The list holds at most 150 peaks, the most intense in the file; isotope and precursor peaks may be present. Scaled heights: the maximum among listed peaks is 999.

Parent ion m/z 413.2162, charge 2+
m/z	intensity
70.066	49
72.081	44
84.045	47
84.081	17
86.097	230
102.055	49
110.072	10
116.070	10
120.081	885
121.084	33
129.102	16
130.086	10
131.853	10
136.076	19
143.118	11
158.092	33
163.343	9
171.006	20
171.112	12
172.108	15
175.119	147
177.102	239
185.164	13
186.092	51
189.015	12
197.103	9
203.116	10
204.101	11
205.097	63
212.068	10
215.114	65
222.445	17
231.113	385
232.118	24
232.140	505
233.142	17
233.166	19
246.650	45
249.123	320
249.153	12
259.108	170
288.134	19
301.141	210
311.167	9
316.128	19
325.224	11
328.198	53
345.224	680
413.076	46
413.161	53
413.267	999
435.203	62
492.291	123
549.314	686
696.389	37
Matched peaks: y1+ +R 175.119, y2+ +G 232.140, y3+ +I 345.224, y4+ +F 492.291, y4++ 246.650, y5+ +G 549.314, y6+ +F 696.389, y1-NH3+ 158.092, y2-NH3+ 215.114, y3-NH3+ 328.198, b2-H2O+ 259.108, b3-H2O+ 316.128, a1+ 102.055, a2+ 249.123, internal IG-CO 143.118, internal IG 171.112, internal FG-CO 177.102, internal FG 205.097, immonium E-H2O 84.045, immonium L/I 86.097, immonium F 120.081, immonium F M+1 121.084, y2+ M+1 233.142
Plausible peptides:
1) EFGFIGR	near certain, 99%
PTMs: none; Error: -0.3 ppm; Explained intensity: 67%; Cleavages seen: 6 of 6; Source protein: Fatty acid desaturase domain-containing protein (SMACR_03650, A0A8S8ZWD9); Protein positions: 378-384; Protein's organism: Sordaria macrospora; Order not fixed by the main ion series: none

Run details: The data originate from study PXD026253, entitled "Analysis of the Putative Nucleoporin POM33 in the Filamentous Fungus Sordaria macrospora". Taxon: Sordaria macrospora. Recorded for this sample: material: mycelium; medium: biomalt maize medium (BMM), liquid; time: 3 days growth; extract: anti-TagRFP-T pulldown, in-gel tryptic digest. The digestion used trypsin. The instrument used was Q Exactive HF. The software merged each recognised isotope cluster into one peak at charge 1.